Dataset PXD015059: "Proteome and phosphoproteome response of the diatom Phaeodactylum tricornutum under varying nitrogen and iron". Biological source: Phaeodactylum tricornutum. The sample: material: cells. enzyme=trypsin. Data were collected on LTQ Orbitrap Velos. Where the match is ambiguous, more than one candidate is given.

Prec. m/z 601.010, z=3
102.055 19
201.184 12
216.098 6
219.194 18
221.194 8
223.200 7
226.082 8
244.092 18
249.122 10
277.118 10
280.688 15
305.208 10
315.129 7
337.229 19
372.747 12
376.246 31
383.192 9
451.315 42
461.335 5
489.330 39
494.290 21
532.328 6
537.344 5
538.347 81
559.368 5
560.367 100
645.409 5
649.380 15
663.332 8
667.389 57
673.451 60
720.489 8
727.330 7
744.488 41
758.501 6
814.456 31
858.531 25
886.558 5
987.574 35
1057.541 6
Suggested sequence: [iTRAQ8plex]-AIALANEFESK[iTRAQ8plex] [high]
Modified residues: an iTRAQ 8-plex tag on the N-terminus and an iTRAQ 8-plex tag on K11; Molecular formula: C67[13C]14H133N19[15N]2O24; Monoisotopic mass: 1800.0243 Da; Cleavages seen: 10 of 10; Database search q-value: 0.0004; Source protein: Alanine--tRNA ligase (PTTT1_LOCUS14719, A0A8J9T9Q1); Residues: 590-600; Measured neutral mass: 1800.008 Da; Order not fixed by the main ion series: none
Annotation:
E immonium	102.055
internal-NE-28	216.098
internal-NE-18	226.082
internal-NE	244.092
internal-EF-28	249.122
internal-EF	277.118
cleaved tag	305.208
internal-ANE	315.129
b1	376.246
y1	451.315
a2	461.335
b2	489.330
y2	538.347
b3	560.367
y3-18	649.380
y3	667.389
b4	673.451
b5	744.488
y4	814.456
b6	858.531
b7	987.574
y6	1057.541